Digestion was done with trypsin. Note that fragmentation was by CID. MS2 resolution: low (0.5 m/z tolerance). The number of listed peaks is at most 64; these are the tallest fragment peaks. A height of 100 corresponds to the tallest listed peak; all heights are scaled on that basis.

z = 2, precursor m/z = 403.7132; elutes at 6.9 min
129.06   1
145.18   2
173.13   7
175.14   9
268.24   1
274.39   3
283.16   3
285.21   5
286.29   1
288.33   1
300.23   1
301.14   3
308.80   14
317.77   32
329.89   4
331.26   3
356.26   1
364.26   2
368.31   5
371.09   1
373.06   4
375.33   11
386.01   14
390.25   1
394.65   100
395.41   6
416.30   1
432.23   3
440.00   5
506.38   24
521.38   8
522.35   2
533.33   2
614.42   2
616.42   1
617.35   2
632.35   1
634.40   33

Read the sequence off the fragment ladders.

Converting the precursor at m/z 403.7132 (2+) to neutral mass gives 805.412 Da.

The y ions, taken from the C-terminus, build up from water plus a proton (19.018):
y1 175.14: +156.12 = R
y2 274.39: +99.25 = V
y3 375.33: +100.94 = T
y4 506.38: +131.05 = M
y5 634.40: +128.02 = K/Q
Delta (MH+ - last y): 172.02 = tentatively A + T, or D + G, order unknown

b series, N-terminal residue first, counted from a proton (1.007):
b2 173.13: +172.12 = tentatively A + T, or D + G, order unknown
b3 301.14: +128.01 = K/Q
b4 432.23: +131.09 = M
b5 533.33: +101.10 = T
b6 632.35: +99.02 = V
From: last b ion; to: whole peptide (MH+ - H2O); difference: 156.06 = R

Sequence with mass gaps: (172.12 Da)(K/Q)MTVR.

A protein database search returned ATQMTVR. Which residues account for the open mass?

Gap 172.12 -> AT (172.085)
The peptide's calculated mass is 805.412 Da.

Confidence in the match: 99%
Assigned peaks:
175.14	y1
274.39	y2
375.33	y3
506.38	y4
634.40	y5
317.77	y5(2+)
368.31	y6(2+)
173.13	b2
301.14	b3
432.23	b4
533.33	b5
632.35	b6
308.80	y5-18(2+)
283.16	b3-18
145.18	a2
394.65	precursor-18(2+)